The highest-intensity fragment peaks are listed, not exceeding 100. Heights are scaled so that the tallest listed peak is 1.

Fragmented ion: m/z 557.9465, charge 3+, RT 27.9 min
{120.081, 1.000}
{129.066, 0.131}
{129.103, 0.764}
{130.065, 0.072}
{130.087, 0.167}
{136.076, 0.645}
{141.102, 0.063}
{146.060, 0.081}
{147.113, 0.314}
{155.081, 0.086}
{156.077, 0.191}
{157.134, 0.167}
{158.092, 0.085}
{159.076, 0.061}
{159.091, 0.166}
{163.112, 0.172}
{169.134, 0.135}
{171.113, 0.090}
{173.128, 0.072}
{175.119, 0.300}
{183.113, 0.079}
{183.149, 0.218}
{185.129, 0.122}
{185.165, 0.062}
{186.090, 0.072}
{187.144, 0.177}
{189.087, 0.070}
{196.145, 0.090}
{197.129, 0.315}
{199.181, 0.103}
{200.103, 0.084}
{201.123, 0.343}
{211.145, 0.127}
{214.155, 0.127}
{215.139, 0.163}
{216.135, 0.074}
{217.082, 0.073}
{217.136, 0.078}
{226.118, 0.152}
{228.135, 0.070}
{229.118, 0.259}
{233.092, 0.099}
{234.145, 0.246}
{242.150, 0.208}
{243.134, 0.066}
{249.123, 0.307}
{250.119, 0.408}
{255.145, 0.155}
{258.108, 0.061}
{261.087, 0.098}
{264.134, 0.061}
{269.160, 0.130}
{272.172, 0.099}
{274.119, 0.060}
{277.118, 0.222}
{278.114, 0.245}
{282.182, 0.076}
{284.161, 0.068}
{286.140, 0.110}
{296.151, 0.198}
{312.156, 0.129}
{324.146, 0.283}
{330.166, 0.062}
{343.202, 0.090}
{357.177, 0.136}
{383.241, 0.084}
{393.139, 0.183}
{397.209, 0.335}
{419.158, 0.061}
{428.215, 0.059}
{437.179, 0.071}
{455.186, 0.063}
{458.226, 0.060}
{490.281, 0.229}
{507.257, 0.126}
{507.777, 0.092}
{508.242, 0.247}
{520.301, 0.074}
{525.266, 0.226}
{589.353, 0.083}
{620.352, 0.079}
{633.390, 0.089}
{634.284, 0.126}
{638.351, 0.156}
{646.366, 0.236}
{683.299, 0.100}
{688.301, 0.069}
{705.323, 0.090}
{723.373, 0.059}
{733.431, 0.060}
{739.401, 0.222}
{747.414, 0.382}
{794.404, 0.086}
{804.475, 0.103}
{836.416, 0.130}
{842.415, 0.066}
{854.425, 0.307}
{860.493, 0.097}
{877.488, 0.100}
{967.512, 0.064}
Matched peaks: 147.113 is y1+ +K | 234.145 is y2+ +S | 397.209 is y3+ +Y | 525.266 is y4+ +Q | 638.351 is y5+ +I | 739.401 is y6+ +T | 854.425 is y7+ +D | 967.512 is y8+ +L | 278.114 is b2+ +NY | 393.139 is b3+ +D | 634.284 is b6+ +IGA | 705.323 is b7+ +A | 129.103 is y1-H2O+ | 130.087 is y1-NH3+ | 216.135 is y2-H2O+ | 507.257 is y4-H2O+ | 508.242 is y4-NH3+ | 836.416 is y7-H2O+ | 261.087 is b2-NH3+ | 250.119 is a2+ | 200.103 is internal GAA | 242.150 is internal IGA | 286.140 is internal DIG | 312.156 is internal LDT-H2O | 330.166 is internal LDT | 357.177 is internal DIGA | 458.226 is internal DTIQ | 136.076 is Y immonium
First choice: NYDIGAALDTIQYSK - very strong
Modifications: none | Chemical formula: C74H114N18O26 | Calculated monoisotopic mass: 1670.8152 Da | Share of listed intensity explained: 38% | Bond coverage: 11 of 14 | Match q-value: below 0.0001 | Source protein: Sequestosome-1 (SQSTM1, Q13501) | Protein's organism: Homo sapiens | Neutral mass: 1670.818 Da

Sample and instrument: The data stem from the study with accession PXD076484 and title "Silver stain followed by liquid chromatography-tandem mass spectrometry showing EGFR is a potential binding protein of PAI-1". Species: Homo sapiens. Recorded for this sample: strain: Panc-1; material: pancreatic ductal adenocarcinoma cells; treatment: pull-down with bait Flag-PAI-1; extract: anti-Flag immunoprecipitate. Digestion: trypsin. Note that the data were acquired on Q Exactive Plus with HCD fragmentation.